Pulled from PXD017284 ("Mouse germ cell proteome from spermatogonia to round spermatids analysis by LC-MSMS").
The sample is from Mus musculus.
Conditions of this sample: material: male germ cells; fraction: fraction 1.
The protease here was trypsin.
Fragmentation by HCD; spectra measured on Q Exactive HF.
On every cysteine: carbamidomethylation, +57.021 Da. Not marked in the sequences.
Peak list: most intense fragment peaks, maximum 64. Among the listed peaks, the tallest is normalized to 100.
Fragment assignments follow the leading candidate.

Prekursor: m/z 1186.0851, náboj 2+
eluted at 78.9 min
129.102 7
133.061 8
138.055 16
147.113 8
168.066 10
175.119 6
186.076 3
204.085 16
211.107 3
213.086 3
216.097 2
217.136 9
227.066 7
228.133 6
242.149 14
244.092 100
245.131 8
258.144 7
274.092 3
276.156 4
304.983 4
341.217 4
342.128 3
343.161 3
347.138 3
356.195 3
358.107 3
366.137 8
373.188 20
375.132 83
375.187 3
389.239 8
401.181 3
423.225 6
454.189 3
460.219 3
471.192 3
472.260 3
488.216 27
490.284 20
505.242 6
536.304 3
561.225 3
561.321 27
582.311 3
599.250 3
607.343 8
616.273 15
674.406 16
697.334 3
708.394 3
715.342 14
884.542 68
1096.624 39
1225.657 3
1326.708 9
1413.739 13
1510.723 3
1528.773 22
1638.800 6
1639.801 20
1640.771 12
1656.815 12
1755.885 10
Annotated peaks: {"y1 +K": 147.113, "y2 +E": 276.156, "y3 +L": 389.239, "y4 +T": 490.284, "y5 +A": 561.321, "y6 +L": 674.406, "y8 +PL": 884.542, "y10 +PD": 1096.624, "y11 +E": 1225.657, "y12 +T": 1326.708, "y13 +S": 1413.739, "y14 +N(deam)": 1528.773, "y15 +Q": 1656.815, "y16 +V": 1755.885, "b2 +DQ": 244.092, "b3 +M": 375.132, "b4 +L": 488.216, "b5 +Q": 616.273, "b6 +V": 715.342, "y1-18": 129.102, "y2-18": 258.144, "y15-18": 1638.800, "y15-17": 1639.801, "b2-17": 227.066, "b3-17": 358.107, "b4-17": 471.192, "b5-17": 599.250, "b6-18": 697.334, "a2": 216.097, "a3": 347.138, "a4": 460.219, "internal PD": 213.086, "internal ML-28": 217.136, "internal QV": 228.133, "internal LQ": 242.149, "internal ML": 245.131, "internal LQV": 341.217, "internal EPD": 342.128, "internal VQN(deam)": 343.161, "internal QVQ": 356.195, "internal QML": 373.188, "internal PDPL": 423.225, "internal MLQV": 472.260, "internal PDPLL": 536.304, "internal PDPLLA": 607.343}
Matches:
1. DQMLQVQN(deam)STEPDPLLATLEK 99%
Modifications: deamidation on N8
Elemental formula: C101H167N25O38S
Theoretical neutral mass: 2370.1625 Da
Precursor mass error: -2.9 ppm
Intensity explained: 85%
Backbone bonds with an ion: 17 of 20
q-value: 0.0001
Source protein: Serine/threonine-protein phosphatase 6 regulatory subunit 3 (Ppp6r3, Q922D4)
Location: 224-244
Stretches of unproven order: D1-Q2, P12-D13, P14-L15